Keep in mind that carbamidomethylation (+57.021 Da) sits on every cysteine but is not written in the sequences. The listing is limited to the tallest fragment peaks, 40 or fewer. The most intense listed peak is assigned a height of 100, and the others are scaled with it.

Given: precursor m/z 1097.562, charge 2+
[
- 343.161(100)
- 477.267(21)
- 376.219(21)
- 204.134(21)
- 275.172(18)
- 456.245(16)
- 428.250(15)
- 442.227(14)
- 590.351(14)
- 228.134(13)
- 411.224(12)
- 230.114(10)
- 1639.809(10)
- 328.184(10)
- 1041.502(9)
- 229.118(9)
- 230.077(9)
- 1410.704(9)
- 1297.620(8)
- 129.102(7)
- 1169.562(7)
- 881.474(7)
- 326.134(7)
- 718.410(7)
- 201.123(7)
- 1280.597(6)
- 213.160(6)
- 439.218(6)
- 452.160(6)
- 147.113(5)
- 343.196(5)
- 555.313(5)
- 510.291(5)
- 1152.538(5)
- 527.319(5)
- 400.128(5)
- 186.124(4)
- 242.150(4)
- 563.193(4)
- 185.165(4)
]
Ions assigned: 343.161 b3, 477.267 y5, 376.219 y4, 204.134 y2, 275.172 y3, 456.245 b4, 428.250 a4, 442.227 internal-NDLV, 590.351 y6, 228.134 b2, 230.114 internal-TQ, 1639.809 y14, 328.184 internal-DLV, 1041.502 y9, 229.118 internal-DL, 230.077 internal-ND, 1410.704 y12, 1297.620 y11, 129.102 y1-H2O, 1169.562 y10, 881.474 y8, 326.134 b3-NH3, 718.410 y7, 201.123 internal-VT, 1280.597 y11-NH3, 213.160 internal-LV, 439.218 b4-NH3, 452.160 internal-QCY, 147.113 y1, 343.196 internal-TQL, 555.313 b5, 1152.538 y10-NH3, 527.319 a5, 186.124 y2-H2O, 242.150 internal-QL, 185.165 internal-LV-CO
Candidate sequences:
* LNDLVTQLQQCYQLTTAGK	99%
Modified residues: only the fixed ones
Formula: C94H156N26O32S
Calculated mass: 2193.1100 Da
Intensity explained: 94%
Bond coverage: 16 of 18
Order not shown by the fragments: L1-N2, T6-Q7

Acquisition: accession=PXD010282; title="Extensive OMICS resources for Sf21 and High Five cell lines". Species in the dataset: Spodoptera frugiperda and Trichoplusia ni. Sample details: strain: Sf21; material: cells; extract: tryptic peptides, high pH reversed-phase prefractionated; method: MaxQuant Andromeda peak list, HCD FTMS. Proteins were cut into peptides with trypsin. The peak lists were processed by MaxQuant, which moves fragments of known charge to their 1+ m/z.